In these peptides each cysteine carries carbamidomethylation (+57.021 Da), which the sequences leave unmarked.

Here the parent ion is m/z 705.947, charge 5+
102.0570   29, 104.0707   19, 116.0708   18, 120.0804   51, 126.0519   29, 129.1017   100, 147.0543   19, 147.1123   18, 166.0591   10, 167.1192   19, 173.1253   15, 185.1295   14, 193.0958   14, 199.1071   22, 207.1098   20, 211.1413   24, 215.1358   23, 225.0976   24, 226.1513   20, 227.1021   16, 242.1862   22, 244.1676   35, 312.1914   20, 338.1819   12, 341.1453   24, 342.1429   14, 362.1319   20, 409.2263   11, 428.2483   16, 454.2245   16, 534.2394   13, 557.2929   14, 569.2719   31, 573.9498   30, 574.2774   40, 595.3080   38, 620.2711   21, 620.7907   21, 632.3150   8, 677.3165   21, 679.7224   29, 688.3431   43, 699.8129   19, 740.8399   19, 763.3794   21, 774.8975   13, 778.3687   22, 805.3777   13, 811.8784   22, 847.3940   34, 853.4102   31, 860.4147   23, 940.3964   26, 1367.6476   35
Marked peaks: nothing assigned
Best candidate: not identified
Observed mass: 3524.699 Da

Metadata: Organism(s): Homo sapiens. The sample: strain: SH-SY5Y; material: culture medium (secretome); differentiation: retinoic acid and BDNF; dose: 100 µg/mL; medium: DMEM with 10% FBS; method: nanoLC ZenoTOF 7600 DDA. The peptides come from proteins digested with trypsin. Fragmentation = HCD.